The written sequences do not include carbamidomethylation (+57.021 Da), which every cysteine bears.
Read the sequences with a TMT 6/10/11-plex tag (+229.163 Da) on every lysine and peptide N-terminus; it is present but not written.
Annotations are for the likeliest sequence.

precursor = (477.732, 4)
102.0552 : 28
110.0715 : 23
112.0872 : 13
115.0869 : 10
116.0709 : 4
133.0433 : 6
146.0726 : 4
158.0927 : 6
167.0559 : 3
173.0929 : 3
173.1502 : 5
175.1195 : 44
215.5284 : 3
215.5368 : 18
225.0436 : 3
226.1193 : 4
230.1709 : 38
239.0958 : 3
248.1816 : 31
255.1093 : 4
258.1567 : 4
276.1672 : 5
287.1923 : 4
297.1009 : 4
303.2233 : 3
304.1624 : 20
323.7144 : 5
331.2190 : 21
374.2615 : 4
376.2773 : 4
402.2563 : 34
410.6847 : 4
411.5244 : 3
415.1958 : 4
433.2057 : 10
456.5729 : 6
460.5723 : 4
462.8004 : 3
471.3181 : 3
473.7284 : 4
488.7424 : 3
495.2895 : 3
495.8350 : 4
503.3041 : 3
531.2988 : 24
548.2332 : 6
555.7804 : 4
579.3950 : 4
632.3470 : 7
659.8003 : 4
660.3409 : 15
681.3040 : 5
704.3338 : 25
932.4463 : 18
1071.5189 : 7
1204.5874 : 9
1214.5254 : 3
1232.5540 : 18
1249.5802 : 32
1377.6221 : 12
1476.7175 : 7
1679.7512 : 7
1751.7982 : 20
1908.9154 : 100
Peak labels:
y1 175.1195
y2 304.1624
y3 433.2057
y4 548.2332
y5 704.3338
y7 932.4463
y10 1377.6221
b1 331.2190
b2 402.2563
b3 531.2988
b4 660.3409
b6²⁺ 488.7424
b8 1204.5874
y1-NH3 158.0927
y3-H2O 415.1958
y8-NH3 1071.5189
a1 303.2233
a2 374.2615
a3 503.3041
a4 632.3470
immonium E 102.0552
immonium R-NH3 112.0872
immonium C(cam) 133.0433
whole tag 230.1709
Sequence: TAEECRLDRDEER
Conf.: very high, 99%
PTMs: only the fixed ones | Formula: C72[13C]4H127N24[15N]O30S | Theoretical neutral mass: 1906.9006 Da | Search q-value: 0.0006 | Species: Homo sapiens

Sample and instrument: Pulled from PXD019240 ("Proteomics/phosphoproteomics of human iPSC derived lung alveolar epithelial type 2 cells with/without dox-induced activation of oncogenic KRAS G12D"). Species of origin: Homo sapiens. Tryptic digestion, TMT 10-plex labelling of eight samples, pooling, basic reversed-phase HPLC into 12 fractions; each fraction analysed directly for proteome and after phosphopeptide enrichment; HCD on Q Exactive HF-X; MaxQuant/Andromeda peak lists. Recorded for this sample: strain: iPSC line with NKX2-1 GFP and SFTPC tdTomato reporters; material: iPSC-derived alveolar epithelial type 2 cells; genotype: doxycycline-inducible KRAS G12D in AAVS1; extract: whole proteome; tmt mix: doxycycline vs vehicle. Proteins were cut into peptides with trypsin. Instrument: Q Exactive HF-X. The software merged each recognised isotope cluster into one peak at charge 1.